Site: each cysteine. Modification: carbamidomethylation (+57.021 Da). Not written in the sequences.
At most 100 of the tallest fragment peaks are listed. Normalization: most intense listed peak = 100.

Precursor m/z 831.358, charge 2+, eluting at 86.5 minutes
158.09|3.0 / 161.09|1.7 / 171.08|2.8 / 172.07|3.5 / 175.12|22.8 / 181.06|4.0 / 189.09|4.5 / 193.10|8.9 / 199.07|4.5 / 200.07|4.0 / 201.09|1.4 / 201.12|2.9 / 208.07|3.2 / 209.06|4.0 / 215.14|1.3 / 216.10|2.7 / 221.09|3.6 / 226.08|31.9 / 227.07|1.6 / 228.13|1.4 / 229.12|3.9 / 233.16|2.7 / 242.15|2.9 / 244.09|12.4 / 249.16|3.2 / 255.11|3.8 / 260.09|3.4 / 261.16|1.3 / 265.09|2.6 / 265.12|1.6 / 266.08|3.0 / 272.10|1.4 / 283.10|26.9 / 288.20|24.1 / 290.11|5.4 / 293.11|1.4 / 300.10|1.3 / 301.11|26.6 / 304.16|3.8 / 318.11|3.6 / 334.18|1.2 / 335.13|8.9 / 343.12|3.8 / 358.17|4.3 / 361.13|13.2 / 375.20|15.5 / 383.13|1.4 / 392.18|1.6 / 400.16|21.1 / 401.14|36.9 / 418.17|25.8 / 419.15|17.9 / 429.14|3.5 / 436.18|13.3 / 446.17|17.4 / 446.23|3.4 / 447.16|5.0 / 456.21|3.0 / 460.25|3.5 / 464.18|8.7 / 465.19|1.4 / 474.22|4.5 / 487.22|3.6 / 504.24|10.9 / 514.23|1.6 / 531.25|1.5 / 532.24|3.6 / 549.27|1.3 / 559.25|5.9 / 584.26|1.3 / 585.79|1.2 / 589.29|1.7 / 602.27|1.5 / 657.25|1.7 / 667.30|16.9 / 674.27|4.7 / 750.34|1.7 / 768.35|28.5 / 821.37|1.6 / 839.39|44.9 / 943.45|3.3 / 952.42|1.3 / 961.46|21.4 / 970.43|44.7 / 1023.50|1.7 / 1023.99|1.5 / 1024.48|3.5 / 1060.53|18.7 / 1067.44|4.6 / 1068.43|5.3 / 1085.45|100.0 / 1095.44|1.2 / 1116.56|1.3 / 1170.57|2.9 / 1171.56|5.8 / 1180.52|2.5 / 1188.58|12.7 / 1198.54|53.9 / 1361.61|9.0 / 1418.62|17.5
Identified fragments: 158.09 (y1-NH3) | 172.07 (internal NG) | 175.12 (y1) | 193.10 (internal GY-CO) | 201.09 (internal EA) | 201.12 (internal ID-CO) | 216.10 (a2) | 221.09 (internal GY) | 226.08 (b2-H2O) | 227.07 (b2-NH3) | 229.12 (internal ID) | 244.09 (b2) | 265.12 (internal TY) | 283.10 (b3-H2O) | 293.11 (internal YE) | 301.11 (b3) | 304.16 (y2) | 318.11 (internal DMA) | 334.18 (internal GYI) | 335.13 (internal NGY) | 358.17 (y3-NH3) | 375.20 (y3) | 392.18 (internal YID) | 436.18 (a4) | 446.17 (b4-H2O) | 464.18 (b4) | 487.22 (y4-NH3) | 504.24 (y4) | 559.25 (b5-H2O) | 667.30 (y5) | 674.27 (b6-H2O) | 750.34 (y6-H2O) | 768.35 (y6) | 821.37 (y7-H2O) | 839.39 (y7) | 952.42 (y8-H2O) | 970.43 (y8) | 1067.44 (y9-H2O) | 1068.43 (y9-NH3) | 1085.45 (y9) | 1180.52 (y10-H2O) | 1198.54 (y10) | 1361.61 (y11) | 1418.62 (y12)
Candidates:
1) ENGYIDMATYEAER | secure
Theoretical neutral mass: 1660.7039 Da | Backbone bonds with an ion: 12 of 13 | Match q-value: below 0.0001 | Protein match: Penicillin-binding protein 1A (mrca, Q5LQA6) | Protein positions: 237-250 | Organism: Ruegeria pomeroyi | Precursor neutral mass: 1660.701 Da | Order not shown by the fragments: E1-N2
Probably co-isolated: TSGDIQVEGSVEGDIR, charge 2, m/z 831.40; its peaks: 189.09 (b2) | 288.20 (y2) | 361.13 (b4) | 460.25 (y4) | 474.22 (b5) | 589.29 (y5) | 602.27 (b6) | 961.46 (y9) | 1060.53 (y10) | 1188.58 (y11)

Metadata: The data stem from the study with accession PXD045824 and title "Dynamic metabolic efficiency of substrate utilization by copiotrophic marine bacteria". Species in the dataset: Alteromonas macleodii and Ruegeria pomeroyi DSS-3. Recorded for this sample: strain: DSS-3; material: cells; medium: acetate. The sample was digested using trypsin. Instrument of acquisition: Orbitrap Fusion.